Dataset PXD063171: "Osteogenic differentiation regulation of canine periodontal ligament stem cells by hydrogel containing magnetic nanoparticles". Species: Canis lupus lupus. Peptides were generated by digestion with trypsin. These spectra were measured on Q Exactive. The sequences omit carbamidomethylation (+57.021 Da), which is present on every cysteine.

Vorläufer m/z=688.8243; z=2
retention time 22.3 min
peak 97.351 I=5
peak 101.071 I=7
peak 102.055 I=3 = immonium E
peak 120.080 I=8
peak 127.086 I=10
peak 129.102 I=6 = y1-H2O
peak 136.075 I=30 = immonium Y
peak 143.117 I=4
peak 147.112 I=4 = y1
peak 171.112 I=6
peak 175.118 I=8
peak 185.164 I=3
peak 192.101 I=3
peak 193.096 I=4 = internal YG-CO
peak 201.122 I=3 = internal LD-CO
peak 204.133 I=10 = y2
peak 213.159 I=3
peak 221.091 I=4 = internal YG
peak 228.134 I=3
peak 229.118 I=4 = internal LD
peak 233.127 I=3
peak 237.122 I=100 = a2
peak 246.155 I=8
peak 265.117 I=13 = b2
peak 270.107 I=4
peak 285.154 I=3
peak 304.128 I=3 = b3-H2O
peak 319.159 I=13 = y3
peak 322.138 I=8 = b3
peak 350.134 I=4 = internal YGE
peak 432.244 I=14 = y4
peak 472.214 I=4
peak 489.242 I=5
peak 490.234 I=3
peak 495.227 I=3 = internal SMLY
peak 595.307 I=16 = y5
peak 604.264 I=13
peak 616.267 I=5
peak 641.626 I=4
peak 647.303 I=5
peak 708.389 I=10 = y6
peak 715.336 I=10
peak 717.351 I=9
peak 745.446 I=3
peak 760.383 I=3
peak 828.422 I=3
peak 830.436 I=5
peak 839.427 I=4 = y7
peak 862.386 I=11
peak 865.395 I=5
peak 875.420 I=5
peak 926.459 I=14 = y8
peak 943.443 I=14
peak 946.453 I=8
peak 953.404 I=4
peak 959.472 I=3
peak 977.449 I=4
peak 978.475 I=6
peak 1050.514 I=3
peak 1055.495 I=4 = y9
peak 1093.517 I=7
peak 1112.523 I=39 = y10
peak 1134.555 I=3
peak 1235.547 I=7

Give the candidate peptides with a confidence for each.
- TYGESMLYLDGK (confidence 99%)
Likely co-fragmented peptide: RAEDGSVIDYELIDQDAR (3+, m/z 689.00): y1 175.118; y2 246.155; b4 472.214; y4 489.242; y5 604.264; b6 616.267; b7 715.336; y6 717.351; b8 828.422; y7 830.436; b9 943.443; y8 959.472; b11 1235.547